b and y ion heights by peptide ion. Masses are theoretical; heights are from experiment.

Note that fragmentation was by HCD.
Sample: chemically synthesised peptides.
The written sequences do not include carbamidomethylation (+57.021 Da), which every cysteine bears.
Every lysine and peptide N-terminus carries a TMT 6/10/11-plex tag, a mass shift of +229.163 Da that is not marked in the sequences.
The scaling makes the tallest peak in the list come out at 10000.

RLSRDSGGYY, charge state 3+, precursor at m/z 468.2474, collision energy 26
```text
    182.081; 3301 = y1
    345.145; 300 = y2
    429.261; 1100 = b5++
    501.288; 300 = b7++
    529.799; 7402 = b8++
    611.331; 10000 = b9++
```

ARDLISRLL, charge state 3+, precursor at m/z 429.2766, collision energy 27
```text
    132.102; 1300 = y1
    229.158; 1700 = b2++
    245.186; 700 = y2
    286.671; 10000 = b3++
    301.207; 800 = b1
    343.213; 900 = b4++
    399.755; 1600 = b5++
    401.287; 300 = y3
    443.271; 500 = b6++
    488.319; 6899 = y4
    521.322; 400 = b7++
    601.403; 3799 = y5
    714.487; 3601 = y6
    829.514; 700 = y7
```

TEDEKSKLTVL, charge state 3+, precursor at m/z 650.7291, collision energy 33
```text
    231.170; 345 = y2
    331.218; 690 = b1
    460.260; 690 = b2
    531.298; 805 = b5++
    574.814; 345 = b6++
    575.287; 6319 = b3
    623.929; 2183 = y7++
    688.450; 10000 = y8++
    704.330; 805 = b4
    745.963; 920 = y9++
    753.443; 230 = b7++
    809.985; 230 = b8++
    810.485; 805 = y10++
    860.508; 460 = b9++
```